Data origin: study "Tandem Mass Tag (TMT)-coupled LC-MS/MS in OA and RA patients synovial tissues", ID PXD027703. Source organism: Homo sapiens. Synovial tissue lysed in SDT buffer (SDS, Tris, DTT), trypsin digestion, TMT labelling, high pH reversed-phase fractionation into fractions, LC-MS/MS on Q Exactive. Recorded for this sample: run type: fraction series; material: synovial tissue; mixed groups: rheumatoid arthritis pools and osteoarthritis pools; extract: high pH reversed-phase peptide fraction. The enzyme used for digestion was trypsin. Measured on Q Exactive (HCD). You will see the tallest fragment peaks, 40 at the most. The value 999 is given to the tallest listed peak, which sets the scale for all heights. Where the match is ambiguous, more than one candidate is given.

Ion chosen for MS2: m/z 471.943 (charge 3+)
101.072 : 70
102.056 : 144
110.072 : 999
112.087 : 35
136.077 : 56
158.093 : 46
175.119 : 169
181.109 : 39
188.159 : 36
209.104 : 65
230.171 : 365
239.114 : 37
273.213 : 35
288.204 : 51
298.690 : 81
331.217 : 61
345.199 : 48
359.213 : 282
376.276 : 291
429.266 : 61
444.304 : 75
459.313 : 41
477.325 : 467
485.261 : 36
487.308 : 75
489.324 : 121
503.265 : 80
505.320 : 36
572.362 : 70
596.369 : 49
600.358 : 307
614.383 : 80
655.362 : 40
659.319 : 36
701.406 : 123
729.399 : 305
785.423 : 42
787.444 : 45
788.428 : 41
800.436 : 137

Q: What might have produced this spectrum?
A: [TMT6plex]-ELQEAHTK[TMT6plex]
Match confidence: very high

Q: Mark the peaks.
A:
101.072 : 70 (Q immonium)
102.056 : 144 (E immonium)
110.072 : 999 (H immonium)
112.087 : 35 (unknown)
136.077 : 56 (unknown)
158.093 : 46 (unknown)
175.119 : 169 (unknown)
181.109 : 39 (internal-AH-CO)
188.159 : 36 (unknown)
209.104 : 65 (internal-AH)
230.171 : 365 (cleaved tag)
239.114 : 37 (internal-HT)
273.213 : 35 (unknown)
288.204 : 51 (unknown)
298.690 : 81 (y3-H2O++)
331.217 : 61 (a1)
345.199 : 48 (unknown)
359.213 : 282 (b1)
376.276 : 291 (y1)
429.266 : 61 (unknown)
444.304 : 75 (a2)
459.313 : 41 (y2-H2O)
477.325 : 467 (y2)
485.261 : 36 (unknown)
487.308 : 75 (unknown)
489.324 : 121 (unknown)
503.265 : 80 (unknown)
505.320 : 36 (unknown)
572.362 : 70 (a3)
596.369 : 49 (y3-H2O)
600.358 : 307 (b3)
614.383 : 80 (y3)
655.362 : 40 (unknown)
659.319 : 36 (unknown)
701.406 : 123 (a4)
729.399 : 305 (b4)
785.423 : 42 (unknown)
787.444 : 45 (unknown)
788.428 : 41 (unknown)
800.436 : 137 (b5)

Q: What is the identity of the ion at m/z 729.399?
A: m/z 729.399 is identified as b4, representing the first 4 residues (ELQE), charge 1+.